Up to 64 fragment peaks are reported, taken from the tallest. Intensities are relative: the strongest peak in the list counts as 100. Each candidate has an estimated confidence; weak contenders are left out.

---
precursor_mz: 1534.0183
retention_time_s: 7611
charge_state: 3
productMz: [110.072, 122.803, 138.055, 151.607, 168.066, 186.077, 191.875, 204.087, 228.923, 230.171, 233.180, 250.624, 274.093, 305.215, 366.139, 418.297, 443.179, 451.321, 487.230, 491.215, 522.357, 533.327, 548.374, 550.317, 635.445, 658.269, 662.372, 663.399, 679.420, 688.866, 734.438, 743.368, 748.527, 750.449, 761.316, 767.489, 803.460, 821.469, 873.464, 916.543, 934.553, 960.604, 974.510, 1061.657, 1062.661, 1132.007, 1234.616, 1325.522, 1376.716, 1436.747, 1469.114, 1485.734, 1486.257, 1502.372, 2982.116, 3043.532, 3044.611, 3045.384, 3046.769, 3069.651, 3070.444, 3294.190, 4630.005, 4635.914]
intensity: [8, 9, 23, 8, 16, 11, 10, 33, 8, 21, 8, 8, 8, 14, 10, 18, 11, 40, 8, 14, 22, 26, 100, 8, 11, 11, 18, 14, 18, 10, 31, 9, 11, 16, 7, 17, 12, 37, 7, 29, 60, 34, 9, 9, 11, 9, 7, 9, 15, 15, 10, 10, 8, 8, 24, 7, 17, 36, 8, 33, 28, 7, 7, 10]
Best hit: (tmtpro)-IDEPNTPYHNMIGDDEDAY(ph)SDSEGNEVM(ox)TPDILAK(tmtpro) (long shot); else (tmtpro)-IDEPNTPYHNM(ox)IGDDEDAYS(ph)DSEGNEVMTPDILAK(tmtpro) (long shot); else (tmtpro)-IDEPNTPYHNM(ox)IGDDEDAYSDS(ph)EGNEVMTPDILAK(tmtpro) (long shot); else (tmtpro)-IDEPNTPYHNM(ox)IGDDEDAY(ph)SDSEGNEVMTPDILAK(tmtpro) (long shot)
Localization is not certain.
Fragment annotation (top candidate): 110.072 -> Imm-H; 305.215 -> intact tag; 418.297 -> b1; 451.321 -> y1; 522.357 -> y2; 533.327 -> b2; 635.445 -> y3; 662.372 -> b3; 743.368 -> b10^2; 748.527 -> y4; 873.464 -> b5; 960.604 -> y6; 974.510 -> b6; 1061.657 -> y7; 1062.661 -> y7+i; 1234.616 -> b8; 1485.734 -> b10

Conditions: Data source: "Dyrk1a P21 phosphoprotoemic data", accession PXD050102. Sample organism: Mus musculus. Experimental condition: material: whole brain; time: postnatal day 21; extract: phosphopeptide immunoaffinity enrichment. Enzymatic digestion was performed using trypsin. The measurements used Orbitrap Fusion as the mass spectrometer and HCD for fragmentation.